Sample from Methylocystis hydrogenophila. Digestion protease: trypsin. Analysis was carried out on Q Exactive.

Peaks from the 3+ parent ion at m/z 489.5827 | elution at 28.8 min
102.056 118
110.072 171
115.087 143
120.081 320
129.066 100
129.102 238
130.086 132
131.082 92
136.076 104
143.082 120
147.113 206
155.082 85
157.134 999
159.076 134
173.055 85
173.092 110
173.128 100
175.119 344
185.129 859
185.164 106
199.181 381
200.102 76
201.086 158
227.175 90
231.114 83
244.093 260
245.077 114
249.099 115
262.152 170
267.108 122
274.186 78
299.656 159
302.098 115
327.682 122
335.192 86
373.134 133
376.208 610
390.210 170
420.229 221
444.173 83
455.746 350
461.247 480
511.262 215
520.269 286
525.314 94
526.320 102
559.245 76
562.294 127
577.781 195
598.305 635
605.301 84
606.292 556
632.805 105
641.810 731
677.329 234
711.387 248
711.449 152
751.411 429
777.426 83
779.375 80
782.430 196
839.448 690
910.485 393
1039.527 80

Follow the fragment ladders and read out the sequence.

For precursor m/z 489.5827 and charge 3+: neutral mass 1465.726 Da.

The y-ion series, read from the C-terminus, with a start of 19.018 (water plus a proton):
y1 175.119: +156.101 = R
y2 262.152: +87.033 = S
y3 390.210: +128.058 = Q
y4 461.247: +71.037 = A
y5 598.305: +137.058 = H
y6 711.387: +113.082 = L/I
y7 782.430: +71.043 = A
y8 839.448: +57.018 = G
y9 910.485: +71.037 = A
y10 1039.527: +129.042 = E
Step from the last y ion to MH+: 427.21 = unidentified residues

Combined: <gap 427.21>EAGALHAQSR. These steps give only the mass of each gap. Any L could be I.

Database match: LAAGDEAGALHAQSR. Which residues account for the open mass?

427.21 Da is LAAGD, whose residues add up to 427.207.
Total: 1465.727 Da calculated, 1465.726 Da from the precursor.

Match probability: 99%
Annotation:
- 102.056: immonium E
- 110.072: immonium H
- 115.087: internal AA-CO
- 129.066: internal AG
- 143.082: internal AA
- 157.134: a2
- 173.055: internal GD
- 173.092: internal EA-CO
- 175.119: y1
- 185.129: b2
- 200.102: internal AQ
- 201.086: internal EA
- 244.093: internal AGD
- 245.077: internal DE
- 262.152: y2
- 299.656: y5++
- 302.098: internal GDE
- 373.134: internal AGDE
- 390.210: y3
- 420.229: y8++
- 455.746: y9++
- 461.247: y4
- 511.262: y10-H2O++
- 520.269: y10++
- 577.781: y11++
- 598.305: y5
- 606.292: y12++
- 632.805: y13-H2O++
- 641.810: y13++
- 677.329: y14++
- 711.387: y6
- 782.430: y7
- 839.448: y8
- 910.485: y9
- 1039.527: y10